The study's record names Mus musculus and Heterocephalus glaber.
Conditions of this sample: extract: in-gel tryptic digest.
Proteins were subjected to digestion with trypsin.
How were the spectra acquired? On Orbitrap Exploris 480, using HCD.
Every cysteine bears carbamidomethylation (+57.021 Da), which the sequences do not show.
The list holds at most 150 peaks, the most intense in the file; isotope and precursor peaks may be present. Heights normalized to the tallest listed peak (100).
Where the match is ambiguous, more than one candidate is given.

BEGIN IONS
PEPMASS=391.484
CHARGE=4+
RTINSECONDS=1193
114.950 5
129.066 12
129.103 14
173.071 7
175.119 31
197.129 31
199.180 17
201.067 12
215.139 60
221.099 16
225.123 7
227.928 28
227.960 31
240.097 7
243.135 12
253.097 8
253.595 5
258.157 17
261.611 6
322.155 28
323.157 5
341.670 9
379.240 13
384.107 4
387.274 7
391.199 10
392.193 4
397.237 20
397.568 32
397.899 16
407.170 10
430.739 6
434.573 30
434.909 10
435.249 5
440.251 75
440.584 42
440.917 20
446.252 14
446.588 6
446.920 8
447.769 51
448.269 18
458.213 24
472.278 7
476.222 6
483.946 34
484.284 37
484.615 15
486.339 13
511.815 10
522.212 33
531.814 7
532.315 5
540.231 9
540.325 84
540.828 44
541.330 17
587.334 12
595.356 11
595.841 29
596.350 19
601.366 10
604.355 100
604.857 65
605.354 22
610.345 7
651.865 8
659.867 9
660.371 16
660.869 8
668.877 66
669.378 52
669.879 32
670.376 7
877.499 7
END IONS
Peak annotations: 175.119 (y(1)), 199.180 (a(2)), 215.139 (LE-28 internal), 225.123 (LE-18 internal), 243.135 (LE internal), 379.240 (y(6)^2), 387.274 (y(3)), 446.252 (y(11)^3), 446.588 (y(11)^3 13C), 446.920 (y(11)^3 13C2), 447.769 (y(7)^2), 448.269 (y(7)^2 13C), 483.946 (y(12)^3), 484.284 (b(4)), 486.339 (y(4)), 511.815 (y(8)^2), 531.814 (y(9)-17^2), 532.315 (y(9)-17^2 13C), 540.325 (y(9)^2), 540.828 (y(9)^2 13C), 541.330 (y(9)^2 13C2), 595.356 (y(10)-18^2), 595.841 (y(10)-17^2), 601.366 (y(5)), 604.355 (y(10)^2), 604.857 (y(10)^2 13C), 605.354 (y(10)^2 13C2), 659.867 (y(11)-18^2), 660.371 (y(11)-17^2), 660.869 (y(11)-17^2 13C), 668.877 (y(11)^2), 669.378 (y(11)^2 13C), 669.879 (y(11)^2 13C2), 670.376 (y(11)^2 13C3), 877.499 (y(7)-17)
Likeliest peptide: ILEQGKHRDVVIR
Est. probability: 99%
Next best: none
Modifications: none; Calculated monoisotopic mass: 1561.9053 Da; Bond coverage: 11 of 12; Protein: 3-hydroxyanthranilate 3,4-dioxygenase (Haao, A0AAX6NY29); Protein's organism: Heterocephalus glaber; Precursor neutral mass: 1561.907 Da